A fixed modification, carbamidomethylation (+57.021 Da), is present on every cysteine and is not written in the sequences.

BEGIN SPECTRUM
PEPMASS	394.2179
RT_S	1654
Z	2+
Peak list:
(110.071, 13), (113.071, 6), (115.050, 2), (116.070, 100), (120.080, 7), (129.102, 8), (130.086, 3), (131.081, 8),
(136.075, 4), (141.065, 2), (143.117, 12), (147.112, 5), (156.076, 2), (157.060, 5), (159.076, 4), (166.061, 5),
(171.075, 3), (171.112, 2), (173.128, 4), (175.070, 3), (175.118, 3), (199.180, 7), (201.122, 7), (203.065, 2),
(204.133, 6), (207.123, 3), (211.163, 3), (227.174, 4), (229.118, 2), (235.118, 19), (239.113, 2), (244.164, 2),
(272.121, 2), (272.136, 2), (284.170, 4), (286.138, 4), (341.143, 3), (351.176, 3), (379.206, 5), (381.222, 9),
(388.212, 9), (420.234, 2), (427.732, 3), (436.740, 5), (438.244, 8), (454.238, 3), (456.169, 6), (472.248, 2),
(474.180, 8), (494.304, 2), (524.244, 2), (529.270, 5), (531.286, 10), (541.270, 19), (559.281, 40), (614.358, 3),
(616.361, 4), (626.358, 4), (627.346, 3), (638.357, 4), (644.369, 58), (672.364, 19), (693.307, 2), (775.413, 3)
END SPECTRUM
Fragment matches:
116.070: y1
272.136: b2
472.248: b4
559.281: b5
672.364: b6
454.238: b4-18
541.270: b5-18
531.286: a5
644.369: a6
Candidates:
  RDLSSLP 0.80
  something unlisted 0.20
Measured neutral mass: 786.421 Da

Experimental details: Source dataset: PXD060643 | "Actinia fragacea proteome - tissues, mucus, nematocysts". The biological material was derived from Actinia fragacea. The protease here was trypsin. Data were collected with HCD fragmentation on Q Exactive HF.